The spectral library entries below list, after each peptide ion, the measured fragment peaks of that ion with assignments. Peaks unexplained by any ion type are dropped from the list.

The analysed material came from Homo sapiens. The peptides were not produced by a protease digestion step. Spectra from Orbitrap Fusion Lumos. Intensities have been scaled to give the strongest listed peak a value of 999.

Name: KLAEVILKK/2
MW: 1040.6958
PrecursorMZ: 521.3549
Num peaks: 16
129.102 243 y1-H2O
130.086 15 y1-NH3
147.113 40 y1
242.186 19 b2
257.196 15 y2-H2O
275.207 25 y2
413.239 14 internal LAEV
512.348 26 parent-H2O++
600.444 13 y5
654.419 48 b6
729.483 21 y6
767.501 59 b7
800.523 167 y7
895.597 44 b8
913.607 173 y8
1041.701 999 parent
Est. probability: 99%

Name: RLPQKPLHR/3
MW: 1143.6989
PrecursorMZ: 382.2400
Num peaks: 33
110.071 36 H immonium
112.087 17 R-NH3 immonium
157.108 36 y1-H2O
158.092 11 y1-NH3
175.119 129 y1
183.149 52 internal LP-CO
184.126 11 b3++
211.144 17 internal LP
226.118 35 internal PQ
242.197 83 a2
253.165 25 b2-NH3
270.192 289 b2
295.151 45 y2-NH3
303.688 11 b5-NH3++
312.177 115 y2
348.202 18 internal PLH
354.214 11 internal PQK
367.245 18 b3
408.235 13 y3-NH3
425.261 154 y3
467.308 193 a4
478.276 18 b4-NH3
495.303 255 b4
504.302 13 y4-H2O
505.287 68 y4-NH3
522.314 999 y4
606.370 28 b5-NH3
623.398 146 b5
650.409 65 y5
720.449 31 b6
942.596 29 a8
970.596 22 b8
1144.703 94 parent
Est. probability: 99%

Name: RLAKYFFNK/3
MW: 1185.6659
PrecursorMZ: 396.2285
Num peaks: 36
112.086 55 R-NH3 immonium
120.081 643 F immonium
129.102 999 y1-H2O
130.086 132 y1-NH3
136.076 746 Y immonium
147.113 170 y1
200.139 38 internal AK
242.197 65 a2
243.145 48 y2-H2O
244.128 103 y2-NH3
253.165 29 b2-NH3
261.155 336 y2
262.118 56 internal FN
267.149 143 internal FF-CO
270.192 130 b2
283.144 160 internal YF-CO
295.143 72 internal FF
307.691 293 b5-H2O++
311.138 95 internal YF
313.234 305 a3
341.228 456 b3
390.230 95 b6++
391.198 50 y3-NH3
408.223 383 y3
409.185 27 internal FFN
452.295 111 b4-NH3
469.324 791 b4
512.275 27 b8-NH3++
538.268 41 y4-NH3
555.291 446 y4
604.393 625 a5
632.383 379 b5
718.352 203 y5
751.463 608 a6
779.458 40 b6
1186.667 213 parent
Est. probability: 99%